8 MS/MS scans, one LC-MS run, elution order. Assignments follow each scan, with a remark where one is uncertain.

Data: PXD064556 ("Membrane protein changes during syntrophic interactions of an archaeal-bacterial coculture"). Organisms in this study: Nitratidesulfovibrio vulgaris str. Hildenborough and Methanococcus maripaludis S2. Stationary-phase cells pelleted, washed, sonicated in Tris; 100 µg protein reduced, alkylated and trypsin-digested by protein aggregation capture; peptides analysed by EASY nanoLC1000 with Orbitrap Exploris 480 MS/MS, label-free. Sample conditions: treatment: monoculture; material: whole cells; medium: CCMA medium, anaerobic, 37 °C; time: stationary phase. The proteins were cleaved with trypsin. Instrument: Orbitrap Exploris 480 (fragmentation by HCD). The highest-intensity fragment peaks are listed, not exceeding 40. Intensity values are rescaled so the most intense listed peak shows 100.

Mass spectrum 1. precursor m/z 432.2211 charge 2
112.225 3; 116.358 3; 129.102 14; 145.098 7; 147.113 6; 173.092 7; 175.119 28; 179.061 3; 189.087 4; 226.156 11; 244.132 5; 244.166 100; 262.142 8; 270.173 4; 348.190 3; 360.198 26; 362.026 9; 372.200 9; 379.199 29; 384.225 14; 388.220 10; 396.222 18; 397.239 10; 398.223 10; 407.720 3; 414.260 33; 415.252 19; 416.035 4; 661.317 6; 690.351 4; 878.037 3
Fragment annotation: no assignments
Top candidate: not identified

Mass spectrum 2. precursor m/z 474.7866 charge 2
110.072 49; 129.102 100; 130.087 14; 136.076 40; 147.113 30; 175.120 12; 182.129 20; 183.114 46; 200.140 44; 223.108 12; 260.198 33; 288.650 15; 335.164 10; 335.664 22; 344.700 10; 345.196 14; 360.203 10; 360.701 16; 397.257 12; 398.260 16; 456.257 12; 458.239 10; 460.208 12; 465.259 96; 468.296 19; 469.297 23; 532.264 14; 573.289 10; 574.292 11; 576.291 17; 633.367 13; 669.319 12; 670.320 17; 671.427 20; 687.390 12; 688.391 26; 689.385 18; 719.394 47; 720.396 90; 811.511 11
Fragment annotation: no assignments
Top candidate: no confident match

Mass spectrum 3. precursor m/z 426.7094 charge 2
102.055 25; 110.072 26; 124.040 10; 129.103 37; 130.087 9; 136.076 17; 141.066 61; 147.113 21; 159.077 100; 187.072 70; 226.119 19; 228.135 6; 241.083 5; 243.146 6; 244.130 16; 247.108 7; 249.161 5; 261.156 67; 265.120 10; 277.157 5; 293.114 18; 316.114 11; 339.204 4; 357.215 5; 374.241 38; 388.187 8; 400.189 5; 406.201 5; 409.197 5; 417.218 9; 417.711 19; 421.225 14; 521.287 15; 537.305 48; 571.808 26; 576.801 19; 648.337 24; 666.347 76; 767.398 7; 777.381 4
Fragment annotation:
* 102.055 = E immonium
* 129.103 = y1-18
* 130.087 = y1-17
* 136.076 = Y immonium
* 147.113 = y1
* 159.077 = a2
* 187.072 = b2
* 228.135 = internal-LN
* 243.146 = y2-18
* 244.130 = y2-17
* 249.161 = internal-YL-28
* 261.156 = y2
* 265.120 = internal-EY-28
* 277.157 = internal-YL
* 293.114 = internal-EY
* 316.114 = b3
* 357.215 = y3-17
* 374.241 = y3
* 388.187 = internal-EYL-18
* 406.201 = internal-EYL
* 537.305 = y4
* 648.337 = y5-18
* 666.347 = y5
* 777.381 = y6-18
Top candidate: GEEYLNK (45%) or GEEYINK (45%)

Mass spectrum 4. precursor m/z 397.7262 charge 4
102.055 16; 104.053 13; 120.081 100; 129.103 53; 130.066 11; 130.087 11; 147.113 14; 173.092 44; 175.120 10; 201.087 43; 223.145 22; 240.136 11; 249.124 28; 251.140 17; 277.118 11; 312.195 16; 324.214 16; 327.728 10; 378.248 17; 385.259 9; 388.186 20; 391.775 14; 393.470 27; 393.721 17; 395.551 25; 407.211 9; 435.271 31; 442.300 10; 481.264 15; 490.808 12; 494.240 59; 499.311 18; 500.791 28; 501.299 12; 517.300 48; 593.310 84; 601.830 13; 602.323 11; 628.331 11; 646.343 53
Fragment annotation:
* 102.055 = E immonium
* 104.053 = M immonium
* 175.120 = y1
* 240.136 = b2-18
* 327.728 = y5(2+)
* 378.248 = y6(2+)
* 385.259 = y3
* 393.470 = p-17(4+)
* 393.721 = p-17(4+)+i
* 435.271 = y7(2+)
* 593.310 = b9-18(2+)
* 601.830 = y9(2+)
* 602.323 = b9(2+)
Top candidate: KEKWM[+15.9949]NTIRPLR (90%)
Modifications: oxidation on M5
Elemental formula: C70H118N22O18S
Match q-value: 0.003
From protein: Large ribosomal subunit protein eL19 (rpl19e, Q6LXD5)
Order not shown by the fragments: K1-K3, W4-M5, I8-R9, P10-L11

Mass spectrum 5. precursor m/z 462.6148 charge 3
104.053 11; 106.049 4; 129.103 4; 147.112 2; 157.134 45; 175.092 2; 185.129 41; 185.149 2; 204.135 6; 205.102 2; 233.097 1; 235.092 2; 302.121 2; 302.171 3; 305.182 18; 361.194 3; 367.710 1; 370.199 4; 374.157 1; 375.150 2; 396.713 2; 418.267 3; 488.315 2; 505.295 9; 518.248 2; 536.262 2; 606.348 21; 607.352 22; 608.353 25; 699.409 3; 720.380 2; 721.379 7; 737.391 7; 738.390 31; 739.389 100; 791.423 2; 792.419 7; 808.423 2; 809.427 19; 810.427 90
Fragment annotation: no assignments
Top candidate: no peptide assigned
Part of the spectrum fits: IAMTSITGK, 2+, precursor 461.26. Ions: y1 147.112, b2 185.129, y2 204.135, y3 305.182, y4 418.267, y5 505.295, y6 606.348, y7 737.391, y8 808.423

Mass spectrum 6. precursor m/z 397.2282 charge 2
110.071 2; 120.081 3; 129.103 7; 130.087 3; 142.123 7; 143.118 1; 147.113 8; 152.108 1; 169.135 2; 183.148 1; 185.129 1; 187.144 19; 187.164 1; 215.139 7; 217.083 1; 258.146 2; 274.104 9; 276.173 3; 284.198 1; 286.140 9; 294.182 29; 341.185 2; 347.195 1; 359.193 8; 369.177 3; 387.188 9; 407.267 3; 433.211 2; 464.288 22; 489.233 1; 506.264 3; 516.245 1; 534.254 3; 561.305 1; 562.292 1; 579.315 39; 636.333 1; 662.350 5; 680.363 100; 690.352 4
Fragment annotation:
* 120.081 = F immonium
* 129.103 = y1-18
* 130.087 = y1-17
* 147.113 = y1
* 187.144 = a2
* 215.139 = b2
* 217.083 = internal-TD
* 274.104 = internal-TDG
* 276.173 = y2-18
* 286.140 = internal-DGL
* 294.182 = y2
* 359.193 = a4
* 369.177 = b4-18
* 387.188 = b4
* 407.267 = y3
* 433.211 = internal-DGLF
* 464.288 = y4
* 561.305 = y5-18
* 562.292 = y5-17
* 579.315 = y5
* 662.350 = y6-18
* 680.363 = y6
Top candidate: ITDGLFK (98%)
Modifications: none
Elemental formula: C37H60N8O11
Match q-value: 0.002
From protein: 3-isopropylmalate dehydrogenase (leuB, Q6LZT4)
Order not shown by the fragments: none

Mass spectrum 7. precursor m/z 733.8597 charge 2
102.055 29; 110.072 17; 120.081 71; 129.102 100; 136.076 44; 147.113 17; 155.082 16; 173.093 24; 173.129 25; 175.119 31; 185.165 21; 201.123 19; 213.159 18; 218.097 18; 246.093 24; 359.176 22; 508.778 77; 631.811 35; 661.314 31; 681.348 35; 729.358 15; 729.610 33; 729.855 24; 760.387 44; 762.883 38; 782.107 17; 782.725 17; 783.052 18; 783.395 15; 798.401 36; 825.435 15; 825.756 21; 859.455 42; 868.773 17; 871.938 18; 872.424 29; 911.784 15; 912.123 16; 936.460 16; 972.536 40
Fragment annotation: no assignments
Top candidate: unidentified
Part of the spectrum fits: NMITGASQADAAVLVVNVDDAK, 3+, precursor 734.71. Ions: y1 147.113, b2 246.093, b3 359.176, y6 661.314, y7 760.387, y8 859.455, y9 972.536

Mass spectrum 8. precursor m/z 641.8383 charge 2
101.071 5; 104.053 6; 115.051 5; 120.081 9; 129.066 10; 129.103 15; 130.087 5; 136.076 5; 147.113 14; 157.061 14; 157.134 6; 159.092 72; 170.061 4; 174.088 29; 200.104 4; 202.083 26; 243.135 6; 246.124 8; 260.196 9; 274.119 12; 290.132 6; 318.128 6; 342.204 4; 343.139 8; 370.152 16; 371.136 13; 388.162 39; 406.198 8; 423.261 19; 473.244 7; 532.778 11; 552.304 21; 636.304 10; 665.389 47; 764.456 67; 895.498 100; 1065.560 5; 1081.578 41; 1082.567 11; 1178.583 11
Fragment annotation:
* 120.081 = F immonium
* 129.103 = y1-18
* 130.087 = y1-17
* 147.113 = y1
* 174.088 = a2
* 202.083 = b2
* 260.196 = y2
* 532.778 = y9-17(2+)
* 1081.578 = y9
Top candidate: NSPFLEFSTIK (50%)